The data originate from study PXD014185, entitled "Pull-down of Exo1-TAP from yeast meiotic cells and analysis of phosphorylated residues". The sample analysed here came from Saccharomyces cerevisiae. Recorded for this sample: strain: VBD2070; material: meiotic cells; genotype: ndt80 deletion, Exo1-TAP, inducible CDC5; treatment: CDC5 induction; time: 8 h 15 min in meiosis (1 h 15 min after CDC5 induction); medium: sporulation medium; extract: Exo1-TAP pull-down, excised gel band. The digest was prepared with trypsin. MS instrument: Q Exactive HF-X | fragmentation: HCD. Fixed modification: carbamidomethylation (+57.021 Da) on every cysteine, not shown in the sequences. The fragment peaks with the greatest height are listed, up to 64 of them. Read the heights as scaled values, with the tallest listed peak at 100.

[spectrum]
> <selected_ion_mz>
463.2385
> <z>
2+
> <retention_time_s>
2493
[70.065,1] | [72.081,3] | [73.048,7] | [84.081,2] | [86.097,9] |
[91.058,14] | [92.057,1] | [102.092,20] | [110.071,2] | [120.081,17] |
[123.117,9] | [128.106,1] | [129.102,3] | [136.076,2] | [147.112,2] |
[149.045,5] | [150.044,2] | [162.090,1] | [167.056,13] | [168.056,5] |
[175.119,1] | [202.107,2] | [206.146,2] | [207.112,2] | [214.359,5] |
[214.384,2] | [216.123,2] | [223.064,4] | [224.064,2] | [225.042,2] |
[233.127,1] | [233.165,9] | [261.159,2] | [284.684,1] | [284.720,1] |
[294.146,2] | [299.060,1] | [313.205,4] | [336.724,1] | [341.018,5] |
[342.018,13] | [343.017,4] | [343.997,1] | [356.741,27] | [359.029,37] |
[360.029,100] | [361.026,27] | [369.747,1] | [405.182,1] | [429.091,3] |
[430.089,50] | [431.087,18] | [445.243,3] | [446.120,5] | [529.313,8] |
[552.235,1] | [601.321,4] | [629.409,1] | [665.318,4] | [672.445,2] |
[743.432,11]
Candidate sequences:
#1 FILEEM[+15.9949]K (prob. 0.90)
Modifications: oxidation on M6 | Molecular formula: C42H68N8O13S | Monoisotopic mass: 924.4627 Da | From protein: Accumulates dyads protein 3 (ADY3, Q07732) | Position in protein: 448-454 | Observed mass: 924.462 Da | Order not fixed by the main ion series: F1-I2
Fragment matches:
mz,ion
147.112,y1
294.146,y2
552.235,y4
665.318,y5
261.159,b2
129.102,y1-18
405.182,y3-18
601.321,y5-64
233.165,a2
84.081,imm. K-17
86.097,imm. L/I
120.081,imm. F